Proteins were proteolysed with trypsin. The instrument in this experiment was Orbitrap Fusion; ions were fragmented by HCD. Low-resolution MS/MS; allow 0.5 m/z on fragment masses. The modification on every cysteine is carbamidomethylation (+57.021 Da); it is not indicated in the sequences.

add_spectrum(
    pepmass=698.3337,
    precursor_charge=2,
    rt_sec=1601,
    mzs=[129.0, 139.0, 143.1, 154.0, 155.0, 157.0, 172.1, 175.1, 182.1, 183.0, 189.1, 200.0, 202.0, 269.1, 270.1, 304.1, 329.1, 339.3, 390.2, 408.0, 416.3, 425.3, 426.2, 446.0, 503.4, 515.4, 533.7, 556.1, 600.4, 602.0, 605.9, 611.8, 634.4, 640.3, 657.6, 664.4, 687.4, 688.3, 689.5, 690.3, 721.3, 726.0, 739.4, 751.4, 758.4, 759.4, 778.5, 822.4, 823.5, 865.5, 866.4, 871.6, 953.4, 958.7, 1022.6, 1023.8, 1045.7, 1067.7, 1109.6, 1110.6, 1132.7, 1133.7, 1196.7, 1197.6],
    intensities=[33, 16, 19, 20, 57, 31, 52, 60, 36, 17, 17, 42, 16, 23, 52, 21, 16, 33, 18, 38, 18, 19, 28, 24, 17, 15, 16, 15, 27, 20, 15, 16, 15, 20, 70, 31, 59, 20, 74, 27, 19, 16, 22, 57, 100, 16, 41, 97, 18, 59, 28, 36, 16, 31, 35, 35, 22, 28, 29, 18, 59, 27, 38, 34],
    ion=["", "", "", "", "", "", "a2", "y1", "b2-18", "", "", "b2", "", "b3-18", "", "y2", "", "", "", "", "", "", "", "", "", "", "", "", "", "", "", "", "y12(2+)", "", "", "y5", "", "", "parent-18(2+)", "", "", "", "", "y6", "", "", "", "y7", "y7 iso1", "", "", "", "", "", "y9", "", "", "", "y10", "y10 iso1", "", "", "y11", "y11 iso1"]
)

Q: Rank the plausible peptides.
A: QASSSLASM(+15.99)NVER (99%)

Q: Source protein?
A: Muscular LMNA-interacting protein (MLIP, Q5VWP3), residues 513 to 525.

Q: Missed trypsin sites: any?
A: No, none.

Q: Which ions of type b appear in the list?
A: b2.

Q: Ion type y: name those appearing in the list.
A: y1, y2, y5, y6, y7, y9, y10, y11 and y12.